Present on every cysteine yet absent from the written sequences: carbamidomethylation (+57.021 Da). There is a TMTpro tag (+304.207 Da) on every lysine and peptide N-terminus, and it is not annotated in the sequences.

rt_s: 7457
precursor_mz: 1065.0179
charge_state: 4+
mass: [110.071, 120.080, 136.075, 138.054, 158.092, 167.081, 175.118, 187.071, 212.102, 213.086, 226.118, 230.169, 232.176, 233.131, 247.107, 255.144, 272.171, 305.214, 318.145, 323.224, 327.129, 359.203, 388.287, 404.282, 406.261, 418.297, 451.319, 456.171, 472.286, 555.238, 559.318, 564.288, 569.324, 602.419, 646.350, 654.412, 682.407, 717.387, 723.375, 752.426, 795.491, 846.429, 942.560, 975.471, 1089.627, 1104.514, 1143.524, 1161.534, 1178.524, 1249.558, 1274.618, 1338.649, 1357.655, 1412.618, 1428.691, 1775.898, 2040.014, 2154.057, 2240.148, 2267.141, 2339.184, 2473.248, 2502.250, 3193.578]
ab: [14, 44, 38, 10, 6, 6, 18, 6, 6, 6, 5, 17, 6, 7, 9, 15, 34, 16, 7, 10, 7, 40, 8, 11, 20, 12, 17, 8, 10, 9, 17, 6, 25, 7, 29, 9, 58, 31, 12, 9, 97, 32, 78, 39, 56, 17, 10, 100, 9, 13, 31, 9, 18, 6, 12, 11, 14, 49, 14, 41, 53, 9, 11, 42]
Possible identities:
#1 TYLLFFPNDEVMHQNLAYYTAM[+15.9949]LGEEEASSISPR - 90%
#2 TYLLFFPNDEVM[+15.9949]HQNLAYYTAMLGEEEASSISPR - 5%
PTMs: oxidation on M22
Molecular formula: C185[13C]7H287N43[15N]2O60S2
Calculated monoisotopic mass: 4256.0407 Da
Mass error: +0.4 ppm
Intensity explained: 76%
Bond coverage: 21 of 33
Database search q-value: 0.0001
Source protein: Prolyl 3-hydroxylase 1 (P3h1, Q3V1T4)
Position in protein: 329-362
Protein's organism: Mus musculus
Peak labels (top candidate): 1161.53 -> y11, 795.49 -> b4, 942.56 -> b5, 682.41 -> b3, 1089.63 -> b6, 2154.06 -> b15, 120.08 -> imm. F, 2267.14 -> b16, 359.20 -> y3, 975.47 -> y9, 136.08 -> imm. Y, 272.17 -> y2, 846.43 -> y8, 717.39 -> y7, 1274.62 -> y12, 646.35 -> y6, 569.32 -> b2, 406.26 -> b1, 175.12 -> y1, 1357.66 -> y13-CH4SO, 1104.51 -> y10, 559.32 -> y5, 305.21 -> cleaved tag, 255.14 -> y2-NH3, 2040.01 -> b14, 110.07 -> imm. H, 1428.69 -> y14-CH4SO, 1143.52 -> y11-H2O, 472.29 -> y4, 555.24 -> PNDEV internal, 654.41 -> a3, 456.17 -> PNDE internal, 318.15 -> M[+15.9949]LG internal, 327.13 -> PND internal, 212.10 -> PN internal, 187.07 -> GE internal, 158.09 -> y1-NH3

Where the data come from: The analysed material came from Mus musculus. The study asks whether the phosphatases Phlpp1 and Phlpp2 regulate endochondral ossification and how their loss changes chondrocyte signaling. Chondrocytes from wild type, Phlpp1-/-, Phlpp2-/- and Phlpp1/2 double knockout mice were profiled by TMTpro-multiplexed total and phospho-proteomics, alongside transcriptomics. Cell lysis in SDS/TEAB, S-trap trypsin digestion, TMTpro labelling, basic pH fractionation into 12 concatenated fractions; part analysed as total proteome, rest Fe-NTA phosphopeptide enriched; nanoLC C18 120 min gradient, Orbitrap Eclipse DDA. The sample: material: chondrocytes; extract: total protein (unenriched); fraction: 11. The protein sample was treated with trypsin for digestion.